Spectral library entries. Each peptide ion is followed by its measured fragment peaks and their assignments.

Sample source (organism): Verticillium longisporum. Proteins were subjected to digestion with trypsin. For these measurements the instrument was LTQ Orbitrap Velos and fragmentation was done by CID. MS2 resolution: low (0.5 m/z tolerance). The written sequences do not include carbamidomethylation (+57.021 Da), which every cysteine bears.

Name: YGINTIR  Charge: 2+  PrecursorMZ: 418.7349
ion at 136.1, 16
ion at 148.2, 4
ion at 175.2, 7 = y1
ion at 193.1, 4 = a2
ion at 216.2, 3
ion at 217.1, 3
ion at 218.3, 5
ion at 221.1, 23 = b2
ion at 288.3, 11 = y2
ion at 289.3, 14
ion at 299.9, 3
ion at 308.9, 7
ion at 334.1, 11 = b3
ion at 367.7, 2
ion at 368.4, 6
ion at 369.4, 2
ion at 387.7, 2
ion at 389.3, 20 = y3
ion at 390.4, 2 = y3 isotope
ion at 396.6, 6
ion at 400.1, 7
ion at 401.2, 11
ion at 401.9, 5
ion at 403.3, 2
ion at 409.7, 54 = precursor-H2O++
ion at 410.4, 23
ion at 411.0, 4
ion at 413.0, 3
ion at 448.3, 4 = b4
ion at 485.3, 5 = y4-H2O
ion at 486.4, 2
ion at 503.4, 100 = y4
ion at 504.4, 6 = y4 isotope
ion at 532.3, 3 = b5-NH3
ion at 599.3, 2 = y5-NH3
ion at 616.5, 46 = y5
ion at 617.4, 3 = y5 isotope
ion at 644.4, 5 = b6-H2O
ion at 673.4, 41 = y6
ion at 674.5, 4 = y6 isotope
Probability: 0.99

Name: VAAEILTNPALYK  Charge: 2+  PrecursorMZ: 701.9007
ion at 310.3, 13 = y2
ion at 385.3, 13
ion at 468.4, 10
ion at 484.1, 34 = b5
ion at 495.4, 9
ion at 498.5, 11
ion at 567.2, 11
ion at 569.0, 21
ion at 580.4, 9
ion at 587.5, 10
ion at 591.3, 18 = y5
ion at 597.5, 33 = b6
ion at 623.2, 9
ion at 635.3, 11
ion at 656.4, 18
ion at 658.3, 14
ion at 666.2, 13
ion at 667.3, 9
ion at 669.0, 12
ion at 680.1, 35
ion at 683.4, 58
ion at 684.4, 100
ion at 685.7, 27
ion at 692.8, 38 = precursor-H2O++
ion at 693.6, 11
ion at 778.1, 20
ion at 806.5, 75 = y7
ion at 812.3, 16 = b8
ion at 836.9, 18
ion at 852.7, 11
ion at 871.4, 11
ion at 919.5, 79 = y8
ion at 937.6, 12
ion at 1014.9, 9
ion at 1019.7, 10
ion at 1032.5, 32 = y9
ion at 1079.5, 13
ion at 1093.6, 34 = b11
ion at 1238.8, 10 = b12-H2O
ion at 1256.5, 15 = b12
Probability: 0.99

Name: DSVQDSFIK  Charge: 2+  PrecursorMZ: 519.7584
ion at 175.1, 3 = a2
ion at 203.1, 5 = b2
ion at 228.2, 2
ion at 256.1, 5
ion at 260.2, 4 = y2
ion at 281.1, 10
ion at 284.1, 27 = b3-H2O
ion at 302.0, 8 = b3
ion at 369.3, 5 = y6++
ion at 407.3, 4 = y3
ion at 410.4, 1
ion at 412.1, 2
ion at 418.7, 34 = y7++
ion at 430.2, 6 = b4
ion at 462.3, 3 = y8++
ion at 476.4, 1 = y4-H2O
ion at 483.6, 1
ion at 493.2, 3
ion at 494.3, 12 = y4
ion at 501.2, 4
ion at 502.0, 17
ion at 503.1, 4
ion at 507.2, 2
ion at 509.9, 6
ion at 510.8, 36 = precursor-H2O++
ion at 527.3, 2
ion at 545.2, 5 = b5
ion at 609.4, 38 = y5
ion at 632.3, 2 = b6
ion at 719.5, 3 = y6-H2O
ion at 720.5, 4
ion at 737.4, 100 = y6
ion at 743.1, 2
ion at 761.3, 6 = b7-H2O
ion at 779.2, 4
ion at 819.5, 1
ion at 836.4, 24 = y7
ion at 856.3, 3
ion at 874.3, 18 = b8-H2O
ion at 892.4, 18 = b8
Probability: 0.99

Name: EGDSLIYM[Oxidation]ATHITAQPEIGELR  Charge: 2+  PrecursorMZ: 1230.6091
ion at 587.4, 5 = y5
ion at 813.6, 37 = y7
ion at 814.5, 6 = y7 isotope
ion at 923.4, 6
ion at 924.3, 7
ion at 941.6, 10 = y8
ion at 980.2, 4 = y17++
ion at 1012.6, 8 = y9
ion at 1013.6, 3 = y9 isotope
ion at 1048.2, 9
ion at 1080.0, 17 = y19++
ion at 1080.7, 9
ion at 1113.6, 30 = y10
ion at 1114.7, 9 = y10 isotope
ion at 1166.3, 6 = y21++
ion at 1189.6, 42
ion at 1190.3, 20
ion at 1198.9, 100
ion at 1200.1, 4
ion at 1212.7, 15
ion at 1213.3, 11
ion at 1283.2, 3
ion at 1301.9, 9
ion at 1329.4, 7
ion at 1347.0, 6
ion at 1347.7, 12 = b12
ion at 1348.6, 4 = b12 isotope
ion at 1363.7, 11 = y12
ion at 1464.8, 5 = y13
ion at 1501.6, 6 = b14-H2O
ion at 1519.8, 4 = b14
ion at 1535.8, 7 = y14
ion at 1536.8, 3 = y14 isotope
ion at 1583.7, 4
ion at 1629.6, 8
ion at 1630.7, 5
ion at 1647.8, 14 = b15
ion at 1648.8, 9 = b15 isotope
ion at 1682.9, 4 = y15
ion at 1845.8, 5
Probability: 0.99